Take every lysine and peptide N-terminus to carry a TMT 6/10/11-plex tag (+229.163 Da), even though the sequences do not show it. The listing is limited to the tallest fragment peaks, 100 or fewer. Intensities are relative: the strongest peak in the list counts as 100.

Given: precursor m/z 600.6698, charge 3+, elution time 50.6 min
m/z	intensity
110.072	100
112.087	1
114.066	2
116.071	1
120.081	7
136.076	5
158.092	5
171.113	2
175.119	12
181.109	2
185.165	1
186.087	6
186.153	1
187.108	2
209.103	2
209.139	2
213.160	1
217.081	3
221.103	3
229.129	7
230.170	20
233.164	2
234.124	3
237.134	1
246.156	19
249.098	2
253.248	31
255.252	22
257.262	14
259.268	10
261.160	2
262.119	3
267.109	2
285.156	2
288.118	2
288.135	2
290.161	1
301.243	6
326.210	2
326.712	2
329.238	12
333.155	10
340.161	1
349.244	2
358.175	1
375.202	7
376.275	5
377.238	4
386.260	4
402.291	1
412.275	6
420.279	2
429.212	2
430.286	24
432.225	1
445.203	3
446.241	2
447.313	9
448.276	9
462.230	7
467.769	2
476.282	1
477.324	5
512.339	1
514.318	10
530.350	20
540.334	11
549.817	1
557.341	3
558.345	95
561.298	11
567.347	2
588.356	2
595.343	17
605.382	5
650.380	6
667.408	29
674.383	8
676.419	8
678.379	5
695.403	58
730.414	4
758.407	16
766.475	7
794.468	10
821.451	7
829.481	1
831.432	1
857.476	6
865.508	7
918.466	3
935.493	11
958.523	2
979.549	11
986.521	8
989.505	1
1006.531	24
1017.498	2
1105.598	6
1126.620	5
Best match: VTQHVANFLVSEAR
Match confidence: 99%
PTMs: only the fixed ones; Explained intensity: 71%; Order taken from the database: none
Explained peaks: 110.072 (imm H), 112.087 (imm R-17), 120.081 (imm F), 158.092 (y1-17), 171.113 (internal VA), 175.119 (y1), 185.165 (internal LV-28), 186.087 (internal AN), 187.108 (internal VS), 209.139 (internal HV-28), 213.160 (internal LV), 217.081 (internal SE), 229.129 (y2-17), 230.170 (cleaved tag), 233.164 (internal FL-28), 234.124 (internal NF-28), 237.134 (internal HV), 246.156 (y2), 261.160 (internal FL), 262.119 (internal NF), 285.156 (internal VAN), 288.118 (internal SEA), 301.243 (a1), 329.238 (b1), 333.155 (internal ANF), 358.175 (y3-17), 375.202 (y3), 402.291 (a2), 412.275 (b2-18), 430.286 (b2), 432.225 (internal VANF), 445.203 (y4-17), 446.241 (internal ANFL), 462.230 (y4), 530.350 (a3), 540.334 (b3-18), 558.345 (b3), 561.298 (y5), 667.408 (a4), 674.383 (y6), 678.379 (b4-17), 695.403 (b4), 766.475 (a5), 794.468 (b5), 821.451 (y7), 865.508 (b6), 918.466 (y8-17), 935.493 (y8), 979.549 (b7), 989.505 (y9-17), 1006.531 (y9), 1105.598 (y10), 1126.620 (b8)
Probably co-isolated: FAFYVEHAQTK (3+), giving 376.275 (y1), 448.276 (b2), 477.324 (y2), 595.343 (b3), 605.382 (y3), 676.419 (y4), 758.407 (b4), 857.476 (b5), 986.521 (b6)

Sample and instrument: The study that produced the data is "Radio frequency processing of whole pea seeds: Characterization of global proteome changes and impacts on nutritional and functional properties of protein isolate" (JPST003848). The sample was obtained from Lathyrus oleraceus subsp. oleraceus. Protease used: trypsin. Instrument of acquisition: Q Exactive.